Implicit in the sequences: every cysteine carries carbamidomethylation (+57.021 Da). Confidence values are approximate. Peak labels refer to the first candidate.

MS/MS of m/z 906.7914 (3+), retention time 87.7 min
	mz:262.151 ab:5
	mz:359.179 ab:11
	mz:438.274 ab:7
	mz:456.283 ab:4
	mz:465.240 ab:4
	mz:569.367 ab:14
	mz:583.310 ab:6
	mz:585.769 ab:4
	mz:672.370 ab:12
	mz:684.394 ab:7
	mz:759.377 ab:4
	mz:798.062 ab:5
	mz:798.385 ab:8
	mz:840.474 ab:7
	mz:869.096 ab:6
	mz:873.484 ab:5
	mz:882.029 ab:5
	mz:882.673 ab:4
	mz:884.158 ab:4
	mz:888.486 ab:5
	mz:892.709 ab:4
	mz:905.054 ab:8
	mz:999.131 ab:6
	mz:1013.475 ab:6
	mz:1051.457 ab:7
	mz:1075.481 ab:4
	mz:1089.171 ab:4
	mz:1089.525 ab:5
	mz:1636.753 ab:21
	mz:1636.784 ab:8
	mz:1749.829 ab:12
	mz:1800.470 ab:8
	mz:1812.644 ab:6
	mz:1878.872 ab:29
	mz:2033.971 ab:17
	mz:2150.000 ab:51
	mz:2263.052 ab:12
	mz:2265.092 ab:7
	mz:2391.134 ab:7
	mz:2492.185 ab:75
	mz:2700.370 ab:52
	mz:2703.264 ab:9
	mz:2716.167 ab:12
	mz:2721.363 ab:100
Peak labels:
m/z 438.274: b4-H2O
m/z 456.283: b4
m/z 465.240: y8++
m/z 569.367: b5
m/z 684.394: b6
m/z 840.474: b8
m/z 869.096: y23+++
m/z 1636.753: y14
m/z 1749.829: y15
m/z 1878.872: y16
m/z 2150.000: y19
m/z 2263.052: y20
m/z 2391.134: y21
m/z 2492.185: y22
Peptide: ILTQIDGVELPNDFFSGPYAQTHR
How sure: 90%
Next best: nothing close
Modified residues: none
Formula: C123H184N32O38
Share of listed intensity explained: 43%
Backbone bonds with an ion: 10 of 23
Measured neutral mass: 2717.352 Da
Order taken from the database: G7-V8, P11-S16, G17-R24

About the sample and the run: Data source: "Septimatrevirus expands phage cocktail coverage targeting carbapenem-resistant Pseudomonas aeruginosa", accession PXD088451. Proteins were subjected to digestion with trypsin. MS used: timsTOF HT.